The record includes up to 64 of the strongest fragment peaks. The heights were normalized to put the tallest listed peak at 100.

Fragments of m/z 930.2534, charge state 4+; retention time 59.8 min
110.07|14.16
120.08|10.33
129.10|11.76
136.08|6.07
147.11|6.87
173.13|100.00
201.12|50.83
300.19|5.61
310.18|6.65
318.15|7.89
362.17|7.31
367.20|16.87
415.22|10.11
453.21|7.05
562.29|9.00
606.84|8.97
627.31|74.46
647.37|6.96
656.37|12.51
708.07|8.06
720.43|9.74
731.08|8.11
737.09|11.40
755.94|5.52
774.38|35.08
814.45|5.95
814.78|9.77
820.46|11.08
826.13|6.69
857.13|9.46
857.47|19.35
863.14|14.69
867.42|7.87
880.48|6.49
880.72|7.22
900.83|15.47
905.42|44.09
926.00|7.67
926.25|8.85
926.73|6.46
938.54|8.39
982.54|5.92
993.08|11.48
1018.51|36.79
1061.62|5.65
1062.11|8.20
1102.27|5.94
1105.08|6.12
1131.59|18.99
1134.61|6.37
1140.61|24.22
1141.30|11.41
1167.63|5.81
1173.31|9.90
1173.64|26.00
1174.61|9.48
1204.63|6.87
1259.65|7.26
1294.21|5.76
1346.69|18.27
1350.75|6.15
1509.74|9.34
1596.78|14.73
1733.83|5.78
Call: SIVDFIKSHGKVKAFITLHSYSQLLMFPYGYK (0.99)
Mods: none | Molecular formula: C178H269N41O44S | Monoisotopic mass: 3716.9793 Da | Precursor error: +1.4 ppm | Share of listed intensity explained: 82% | Protein: Carboxypeptidase A2 (CPA2, P48052) | Precursor neutral mass: 3716.984 Da
Identified fragments: imm(H) 110.07, imm(F) 120.08, y1-H2O 129.10, imm(Y) 136.08, y1 147.11, a2 173.13, b2 201.12, b3 300.19, y2 310.18, internal PYG 318.15, internal VDF 362.17, y3 367.20, b4 415.22, y7 2+ 453.21, b5 562.29, b11 2+ 606.84, y5 627.31, b12-H2O 2+ 647.37, b12 2+ 656.37, b19 3+ 708.07, b13 2+ 720.43, b20 3+ 737.09, b14 2+ 755.94, y6 774.38, b22 3+ 820.46, b23 3+ 863.14, y14 2+ 867.42, b24 3+ 900.83, y7 905.42, prec-NH3 4+ 926.00, prec-NH3 4+ iso1 926.25, b25 3+ 938.54, b18 2+ 993.08, y8 1018.51, b19 2+ 1061.62, b19 2+ iso1 1062.11, y9 1131.59, y30 3+ 1173.31, y30 3+ iso1 1173.64, y10 1259.65, b23 2+ 1294.21, y11 1346.69, b24 2+ 1350.75, y12 1509.74, y13 1596.78, y14 1733.83

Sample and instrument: Species sampled: Homo sapiens. The digestion used trypsin. How were the ions fragmented? By HCD.